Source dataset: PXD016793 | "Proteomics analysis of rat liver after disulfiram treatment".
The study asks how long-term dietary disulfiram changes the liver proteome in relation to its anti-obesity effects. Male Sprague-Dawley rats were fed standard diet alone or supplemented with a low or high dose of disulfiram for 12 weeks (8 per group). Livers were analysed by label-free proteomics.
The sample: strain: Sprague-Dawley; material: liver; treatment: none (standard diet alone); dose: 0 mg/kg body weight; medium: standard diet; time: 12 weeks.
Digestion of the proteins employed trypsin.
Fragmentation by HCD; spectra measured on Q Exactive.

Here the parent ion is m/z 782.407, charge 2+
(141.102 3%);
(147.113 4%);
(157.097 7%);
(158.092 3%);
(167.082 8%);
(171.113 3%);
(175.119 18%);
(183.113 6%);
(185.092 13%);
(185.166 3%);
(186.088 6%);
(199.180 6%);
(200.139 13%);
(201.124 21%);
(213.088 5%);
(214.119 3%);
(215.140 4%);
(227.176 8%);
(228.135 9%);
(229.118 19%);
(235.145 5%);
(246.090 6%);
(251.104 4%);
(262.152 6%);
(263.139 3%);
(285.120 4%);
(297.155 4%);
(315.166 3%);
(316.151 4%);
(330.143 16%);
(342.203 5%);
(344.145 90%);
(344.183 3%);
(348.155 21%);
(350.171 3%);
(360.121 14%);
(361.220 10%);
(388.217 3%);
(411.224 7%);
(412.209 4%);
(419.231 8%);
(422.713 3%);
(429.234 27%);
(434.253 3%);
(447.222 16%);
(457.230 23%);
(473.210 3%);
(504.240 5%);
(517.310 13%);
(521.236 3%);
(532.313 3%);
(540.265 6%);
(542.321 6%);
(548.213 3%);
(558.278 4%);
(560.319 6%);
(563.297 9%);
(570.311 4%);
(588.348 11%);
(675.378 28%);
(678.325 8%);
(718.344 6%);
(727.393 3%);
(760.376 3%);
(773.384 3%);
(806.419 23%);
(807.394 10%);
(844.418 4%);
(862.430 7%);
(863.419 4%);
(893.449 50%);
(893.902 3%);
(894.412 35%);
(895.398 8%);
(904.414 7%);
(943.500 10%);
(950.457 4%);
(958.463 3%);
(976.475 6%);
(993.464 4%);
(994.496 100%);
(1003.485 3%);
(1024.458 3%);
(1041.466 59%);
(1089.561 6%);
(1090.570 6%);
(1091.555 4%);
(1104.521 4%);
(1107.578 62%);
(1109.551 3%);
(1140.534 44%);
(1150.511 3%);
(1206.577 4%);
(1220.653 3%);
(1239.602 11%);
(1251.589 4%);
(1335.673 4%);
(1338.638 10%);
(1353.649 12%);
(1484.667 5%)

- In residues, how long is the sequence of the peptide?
  A total of 15 residues.

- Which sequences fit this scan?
  LDDILTSMSAGVVSR
Est. probability: 0.99

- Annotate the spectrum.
  157.10 (internal GV), 158.09 (y1-NH3), 175.12 (y1), 199.18 (internal IL-CO), 201.12 (a2), 215.14 (internal LT), 227.18 (internal IL), 228.14 (internal AGV), 229.12 (b2), 262.15 (y2), 315.17 (internal SAGV), 316.15 (a3), 342.20 (internal DIL), 344.15 (b3), 361.22 (y3), 429.23 (a4), 457.23 (b4), 517.31 (y5), 542.32 (a5), 570.31 (b5), 588.35 (y6), 675.38 (y7), 806.42 (y8), 893.45 (y9), 958.46 (b9-H2O), 976.48 (b9), 994.50 (y10), 1089.56 (y11-H2O), 1090.57 (y11-H2O M+1), 1104.52 (b11), 1107.58 (y11), 1220.65 (y12)

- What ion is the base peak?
  What appears at m/z 994.496 is y10, namely the last 10 residues (TSMSAGVVSR), charge 1+.

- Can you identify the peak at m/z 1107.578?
  The ion observed at m/z 1107.578 is y11. It represents the last 11 residues (LTSMSAGVVSR), charge 1+.

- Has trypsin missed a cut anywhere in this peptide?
  Missed cleavages: none.

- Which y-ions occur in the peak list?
  y1, y2, y3, y5, y6, y7, y8, y9, y10, y11 and y12.